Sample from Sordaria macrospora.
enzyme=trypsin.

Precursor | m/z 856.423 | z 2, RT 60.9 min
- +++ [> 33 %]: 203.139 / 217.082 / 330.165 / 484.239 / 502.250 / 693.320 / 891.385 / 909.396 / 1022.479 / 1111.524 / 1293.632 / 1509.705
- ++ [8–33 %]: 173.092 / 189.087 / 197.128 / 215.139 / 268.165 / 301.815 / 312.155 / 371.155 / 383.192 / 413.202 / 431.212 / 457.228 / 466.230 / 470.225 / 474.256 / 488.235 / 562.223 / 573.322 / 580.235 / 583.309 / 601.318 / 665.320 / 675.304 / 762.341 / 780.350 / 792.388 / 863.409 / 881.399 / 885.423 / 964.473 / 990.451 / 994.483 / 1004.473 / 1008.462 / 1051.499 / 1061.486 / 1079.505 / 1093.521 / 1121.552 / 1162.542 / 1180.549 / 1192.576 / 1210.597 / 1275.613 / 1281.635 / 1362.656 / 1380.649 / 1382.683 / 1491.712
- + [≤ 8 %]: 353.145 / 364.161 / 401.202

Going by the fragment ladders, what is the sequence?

The uncharged mass of the precursor at m/z 856.423 (2+) is 1710.831 Da.

Reading the y ions from the C-terminus, with water plus a proton (19.018) as the start:
y2 203.139: +184.121 = a mass that would fit A + L/I
y ion 885.423: +682.284 = a gap that this step does not resolve
y ion 1111.524: +226.101 = a mass that would fit E + P
y ion 1210.597: +99.073 = V
y ion 1281.635: +71.038 = A
y ion 1382.683: +101.048 = T
Delta mass, final y ion to intact peptide (MH+): 329.16 = a gap that this step does not resolve

The b ladder begins at 1.007 (a proton) and is read from the N-terminus:
b2 217.082: +216.075 = a mass that would fit D + T, or E + S
b3 330.165: +113.083 = L/I
b4 431.212: +101.047 = T
b5 502.250: +71.038 = A
b6 601.318: +99.068 = V
b ion 964.473: +363.155 = a gap that this step does not resolve
b ion 1051.499: +87.026 = S
b ion 1180.549: +129.050 = E
b ion 1293.632: +113.083 = L/I
b ion 1380.649: +87.017 = S
b ion 1509.705: +129.056 = E
The last b ion falls 184.12 short of MH+ minus water, which corresponds to a mass that would fit A + L/I

Given the precursor mass, the b ion at 964.473 and the y ion at 885.423 break bonds that are 137.05 apart: H

From these steps alone: <216.075>LTAV<226.101>HSELSE<184.121>. Read L as L or I.

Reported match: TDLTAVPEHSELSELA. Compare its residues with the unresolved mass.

TD weighs 216.075, for the gap of 216.075.
PE weighs 226.095, for the gap of 226.101.
LA weighs 184.121, for the gap of 184.121.
Whole peptide: calculated 1710.831 Da, measured 1710.831.

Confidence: high
Matched peaks: y2 +LA 203.139, y8 885.423, y10 +PE 1111.524, y11 +V 1210.597, y12 +A 1281.635, y13 +T 1382.683, b2 +TD 217.082, b3 +L 330.165, b4 +T 431.212, b5 +A 502.250, b6 +V 601.318, b9 +PEH 964.473, b10 +S 1051.499, b11 +E 1180.549, b12 +L 1293.632, b13 +S 1380.649, b14 +E 1509.705, y4-H2O 401.202, y10-H2O 1093.521, y11-H2O 1192.576, b3-H2O 312.155, b4-H2O 413.202, b5-H2O 484.239, b6-H2O 583.309, b11-H2O 1162.542, b12-H2O 1275.613, b13-H2O 1362.656, a2 189.087, a5 474.256, a6 573.322, internal-TA 173.092, internal-VP 197.128, internal-LT 215.139, internal-AVP 268.165, internal-PEH 364.161, internal-PEHSE 580.235, internal-PEHSEL 693.320